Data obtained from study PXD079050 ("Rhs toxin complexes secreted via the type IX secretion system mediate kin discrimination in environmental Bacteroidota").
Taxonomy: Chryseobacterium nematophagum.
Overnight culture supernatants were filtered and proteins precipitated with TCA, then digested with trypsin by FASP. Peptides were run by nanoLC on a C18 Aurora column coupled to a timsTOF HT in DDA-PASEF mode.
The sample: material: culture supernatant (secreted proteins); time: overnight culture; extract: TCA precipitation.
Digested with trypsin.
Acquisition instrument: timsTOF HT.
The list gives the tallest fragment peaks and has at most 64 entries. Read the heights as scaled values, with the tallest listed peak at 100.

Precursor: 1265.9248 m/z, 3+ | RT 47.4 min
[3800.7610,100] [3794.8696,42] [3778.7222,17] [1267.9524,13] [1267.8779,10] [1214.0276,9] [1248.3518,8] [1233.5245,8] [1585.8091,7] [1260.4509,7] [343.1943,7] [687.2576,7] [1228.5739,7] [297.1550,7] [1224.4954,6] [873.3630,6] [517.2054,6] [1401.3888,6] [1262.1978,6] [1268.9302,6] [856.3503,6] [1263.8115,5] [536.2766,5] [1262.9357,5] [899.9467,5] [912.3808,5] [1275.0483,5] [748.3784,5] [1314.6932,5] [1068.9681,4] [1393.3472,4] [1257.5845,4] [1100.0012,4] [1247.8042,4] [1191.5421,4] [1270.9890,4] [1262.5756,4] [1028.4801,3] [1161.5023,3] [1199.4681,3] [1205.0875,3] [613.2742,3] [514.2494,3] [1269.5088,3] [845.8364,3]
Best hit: NC[Carbamidomethyl]LEDAGLTADEVDHINMHGTSTPLGDIAESNAISK
Confidence in the match: 60%
Not ruled out: n/a
Neutral mass: 3794.753 Da
Marked peaks: 748.3784: y7 | 1314.6932: y13 | 517.2054: b4 | 873.3630: b8 | 1585.8091: y16-H2O | 856.3503: b8-NH3